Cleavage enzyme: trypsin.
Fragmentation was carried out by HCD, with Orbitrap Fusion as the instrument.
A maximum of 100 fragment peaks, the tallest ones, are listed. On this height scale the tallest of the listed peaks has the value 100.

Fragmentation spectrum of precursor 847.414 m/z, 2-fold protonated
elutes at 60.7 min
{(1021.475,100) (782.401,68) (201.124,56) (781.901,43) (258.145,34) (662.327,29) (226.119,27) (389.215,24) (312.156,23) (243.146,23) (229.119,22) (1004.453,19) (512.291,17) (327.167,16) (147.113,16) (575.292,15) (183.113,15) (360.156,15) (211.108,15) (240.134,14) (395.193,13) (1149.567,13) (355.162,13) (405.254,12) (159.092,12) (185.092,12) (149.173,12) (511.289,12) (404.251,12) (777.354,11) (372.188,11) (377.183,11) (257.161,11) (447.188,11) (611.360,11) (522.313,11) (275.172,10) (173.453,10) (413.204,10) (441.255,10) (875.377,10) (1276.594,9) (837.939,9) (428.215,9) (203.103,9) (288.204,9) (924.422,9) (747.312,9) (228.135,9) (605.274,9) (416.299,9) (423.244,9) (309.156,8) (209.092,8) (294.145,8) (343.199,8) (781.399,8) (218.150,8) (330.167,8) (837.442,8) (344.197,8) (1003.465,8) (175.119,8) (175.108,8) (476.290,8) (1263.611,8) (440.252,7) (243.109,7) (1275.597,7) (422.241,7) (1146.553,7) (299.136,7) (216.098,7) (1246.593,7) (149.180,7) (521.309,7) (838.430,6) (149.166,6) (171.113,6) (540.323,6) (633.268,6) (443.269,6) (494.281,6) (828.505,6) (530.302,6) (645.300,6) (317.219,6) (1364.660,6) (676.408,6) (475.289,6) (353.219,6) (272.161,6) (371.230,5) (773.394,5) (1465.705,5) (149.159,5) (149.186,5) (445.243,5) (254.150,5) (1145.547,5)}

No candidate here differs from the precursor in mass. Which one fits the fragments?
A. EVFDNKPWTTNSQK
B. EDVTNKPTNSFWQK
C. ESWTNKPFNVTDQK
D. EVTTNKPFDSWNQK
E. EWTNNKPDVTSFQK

It is D, EVTTNKPFDSWNQK.

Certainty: 99%
Assigned peaks:
147.113,y1
275.172,y2
389.215,y3
575.292,y4
662.327,y5
777.354,y6
924.422,y7
1021.475,y8
1149.567,y9
1263.611,y10
1364.660,y11
1465.705,y12
229.119,b2
330.167,b3
257.161,y2-H2O
258.145,y2-NH3
372.188,y3-NH3
645.300,y5-NH3
1003.465,y8-H2O
1004.453,y8-NH3
1246.593,y10-NH3
211.108,b2-H2O
312.156,b3-H2O
413.204,b4-H2O
201.124,a2
360.156,internal PFD
445.243,internal TTNK
447.188,internal PFDS
633.268,internal PFDSW
747.312,internal PFDSWN
159.092,Imm-W